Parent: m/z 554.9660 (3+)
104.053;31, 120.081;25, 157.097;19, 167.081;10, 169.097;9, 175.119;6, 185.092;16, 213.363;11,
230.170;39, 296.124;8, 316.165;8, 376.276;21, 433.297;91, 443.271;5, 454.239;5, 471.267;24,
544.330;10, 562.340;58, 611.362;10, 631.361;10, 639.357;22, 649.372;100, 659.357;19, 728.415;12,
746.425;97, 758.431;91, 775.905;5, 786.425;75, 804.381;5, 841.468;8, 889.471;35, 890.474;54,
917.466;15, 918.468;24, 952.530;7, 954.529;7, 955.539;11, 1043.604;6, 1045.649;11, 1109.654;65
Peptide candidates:
  LSNRPAFMPSEGK(+229.16) (98%)
Modifications: a TMT 6/10/11-plex tag on K13 | Chemical formula: C70[13C]4H120N19[15N]O21S | Calculated monoisotopic mass: 1661.8762 Da | Cleavages seen: 8 of 12 | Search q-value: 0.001 | Observed mass: 1661.876 Da | Order not fixed by the main ion series: L1-R4, P5-A6
Fragment ions:
| m/z | ion |
|---|---|
| 104.053 | imm(M) |
| 120.081 | imm(F) |
| 157.097 | internal PS-CO |
| 167.081 | internal PS-H2O |
| 169.097 | internal PA |
| 185.092 | internal PS |
| 230.170 | intact tag |
| 316.165 | internal PAF |
| 376.276 | y1 |
| 433.297 | y2 |
| 443.271 | a4 |
| 454.239 | b4-NH3 |
| 471.267 | b4 |
| 544.330 | y3-H2O |
| 562.340 | y3 |
| 611.362 | a6 |
| 631.361 | y4-H2O |
| 639.357 | b6 |
| 649.372 | y4 |
| 728.415 | y5-H2O |
| 746.425 | y5 |
| 758.431 | a7 |
| 786.425 | b7 |
| 889.471 | a8 |
| 917.466 | b8 |

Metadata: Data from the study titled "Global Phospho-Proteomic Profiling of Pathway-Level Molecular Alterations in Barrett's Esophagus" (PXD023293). Species: Homo sapiens. Digest: trypsin. The spectra were recorded on Q Exactive HF-X. Fragment peaks have been charge-reduced to 1+ wherever their charge could be determined.